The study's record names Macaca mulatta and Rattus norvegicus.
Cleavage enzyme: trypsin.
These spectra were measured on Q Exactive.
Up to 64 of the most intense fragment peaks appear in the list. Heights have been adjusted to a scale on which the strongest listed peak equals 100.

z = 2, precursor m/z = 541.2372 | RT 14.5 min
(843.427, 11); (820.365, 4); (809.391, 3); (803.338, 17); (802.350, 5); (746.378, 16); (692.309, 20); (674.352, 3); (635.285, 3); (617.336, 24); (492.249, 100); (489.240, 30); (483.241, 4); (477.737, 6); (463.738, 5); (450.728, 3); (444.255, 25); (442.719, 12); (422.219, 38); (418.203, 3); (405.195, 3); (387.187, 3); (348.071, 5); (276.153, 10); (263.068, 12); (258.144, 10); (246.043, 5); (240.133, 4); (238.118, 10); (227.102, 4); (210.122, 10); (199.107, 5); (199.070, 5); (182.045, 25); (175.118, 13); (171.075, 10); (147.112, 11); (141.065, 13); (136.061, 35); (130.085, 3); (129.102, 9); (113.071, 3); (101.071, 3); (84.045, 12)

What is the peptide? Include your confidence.
GT(+79.97)PEKANER
Conf.: 0.99

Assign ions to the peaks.
imm. E-H2O (84.05), b2-H3PO4 (141.07), y1 (175.12), internal PE-CO (199.11), internal PE (227.10), b3-H3PO4 (238.12), internal EK-H2O (240.13), internal EK (258.14), b8-H3PO4^2 (405.20), y3 (418.20), y7^2 (422.22), y8-H3PO4^2 (463.74), y4 (489.24), parent-H3PO4^2 (492.25), y5 (617.34), y6 (746.38), y7 (843.43)

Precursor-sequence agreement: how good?
Compared with the calculated m/z (541.2373), the error amounts to -0.2 ppm.

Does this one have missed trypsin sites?
Cleavage did not occur after K5; the total is 1.

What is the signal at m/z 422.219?
That peak, m/z 422.219, is y7^2: the last 7 residues (PEKANER), charge 2+.